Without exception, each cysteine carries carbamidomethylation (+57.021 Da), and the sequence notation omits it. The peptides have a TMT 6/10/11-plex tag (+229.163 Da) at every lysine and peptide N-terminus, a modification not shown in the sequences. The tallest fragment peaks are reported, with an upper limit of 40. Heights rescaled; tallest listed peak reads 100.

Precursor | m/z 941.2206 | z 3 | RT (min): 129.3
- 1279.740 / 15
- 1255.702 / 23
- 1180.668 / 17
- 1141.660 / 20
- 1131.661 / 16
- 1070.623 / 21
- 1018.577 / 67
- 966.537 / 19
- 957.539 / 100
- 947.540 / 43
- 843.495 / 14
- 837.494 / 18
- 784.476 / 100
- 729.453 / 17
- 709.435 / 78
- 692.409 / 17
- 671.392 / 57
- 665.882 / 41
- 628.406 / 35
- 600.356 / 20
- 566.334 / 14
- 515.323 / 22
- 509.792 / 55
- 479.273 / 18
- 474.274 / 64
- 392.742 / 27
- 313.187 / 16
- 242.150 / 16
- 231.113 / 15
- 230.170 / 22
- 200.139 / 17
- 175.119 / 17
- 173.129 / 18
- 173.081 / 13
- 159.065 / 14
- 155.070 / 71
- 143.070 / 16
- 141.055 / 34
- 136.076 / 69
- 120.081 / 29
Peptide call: ELQALYALQALVVTLEQPPNLLR (prob. 0.99)
Taxon: Homo sapiens
Observed mass: 2820.640 Da
Order not fixed by the main ion series: E1-Q3, Q9-V12, T14-L15, P18-L22
Peak labels: y1 at 175.119, y6 at 709.435, y7 at 837.494, y8 at 966.537, y10 at 1180.668, y11 at 1279.740, b3 at 600.356, b4 at 671.392, b5 at 784.476, b6 at 947.540, b7 at 1018.577, b8 at 1131.661, y6-NH3 at 692.409, LQ internal at 242.150, LQA internal at 313.187, immonium Y at 136.076, whole tag at 230.170

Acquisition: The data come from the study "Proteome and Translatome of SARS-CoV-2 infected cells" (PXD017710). The material is from Homo sapiens. Sample details: run type: fraction series; material: cells; fraction: 8. Proteins were proteolysed with trypsin. Mass spectrometer: Q Exactive HF. Fragmentation method: HCD.